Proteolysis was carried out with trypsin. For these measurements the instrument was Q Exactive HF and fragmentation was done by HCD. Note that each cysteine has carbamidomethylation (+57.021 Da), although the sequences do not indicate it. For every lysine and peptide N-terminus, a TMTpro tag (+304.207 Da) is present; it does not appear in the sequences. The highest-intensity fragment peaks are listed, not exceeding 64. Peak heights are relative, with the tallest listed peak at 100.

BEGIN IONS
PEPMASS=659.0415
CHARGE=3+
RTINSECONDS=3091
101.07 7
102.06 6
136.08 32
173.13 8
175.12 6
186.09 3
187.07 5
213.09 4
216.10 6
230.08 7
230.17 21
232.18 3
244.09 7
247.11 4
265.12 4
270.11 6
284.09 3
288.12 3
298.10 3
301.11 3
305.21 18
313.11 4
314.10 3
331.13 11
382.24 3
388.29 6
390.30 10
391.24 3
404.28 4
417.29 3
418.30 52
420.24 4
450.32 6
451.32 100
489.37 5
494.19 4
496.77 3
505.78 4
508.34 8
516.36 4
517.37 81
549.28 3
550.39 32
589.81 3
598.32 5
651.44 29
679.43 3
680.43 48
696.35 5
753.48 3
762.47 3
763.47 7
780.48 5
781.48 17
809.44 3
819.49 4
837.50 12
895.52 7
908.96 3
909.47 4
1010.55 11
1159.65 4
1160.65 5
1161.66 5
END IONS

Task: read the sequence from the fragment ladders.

The neutral mass of the precursor (m/z 659.0415, 3+) is 1974.103 Da.

For the y series, read from the C-terminus and start from water plus a proton (19.018):
y1 451.32: +432.30 = K(+304.21)
y2 550.39: +99.07 = V
y3 651.44: +101.05 = T
y4 780.48: +129.04 = E
y5 837.50: +57.02 = G
Spacing between the final y ion and MH+: 1137.61 = a stretch of undetermined residues

Take a proton (1.007) as the start and read the b series from the N-terminus:
b1 418.30: +417.29 = L/I with the terminal +304.21
b2 517.37: +99.07 = V
b3 680.43: +163.06 = Y
b4 781.48: +101.05 = T
b5 895.52: +114.04 = N
b6 1010.55: +115.03 = D

b 1010.55 plus y 837.50 differs from the neutral mass plus two protons by 128.07 = Q

This spectrum was matched to LVYTNDQGETVK, which has a computed mass of 1974.092 Da. These steps cannot tell L from I.

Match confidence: 99%
Labelled peaks: [(101.07, "Q immonium"), (102.06, "E immonium"), (136.08, "Y immonium"), (186.09, "internal-QG"), (187.07, "internal-GE"), (216.10, "internal-TN"), (230.08, "internal-ND"), (244.09, "internal-DQ"), (247.11, "internal-YT-H2O"), (265.12, "internal-YT"), (270.11, "internal-GET-H2O"), (288.12, "internal-GET"), (301.11, "internal-DQG"), (305.21, "intact tag"), (313.11, "internal-TND-H2O"), (331.13, "internal-TND"), (390.30, "a1"), (418.30, "b1"), (451.32, "y1"), (489.37, "a2"), (494.19, "internal-YTND"), (517.37, "b2"), (550.39, "y2"), (651.44, "y3"), (680.43, "b3"), (753.48, "a4"), (762.47, "y4-H2O"), (763.47, "b4-H2O"), (780.48, "y4"), (781.48, "b4"), (819.49, "y5-H2O"), (837.50, "y5"), (895.52, "b5"), (1010.55, "b6")]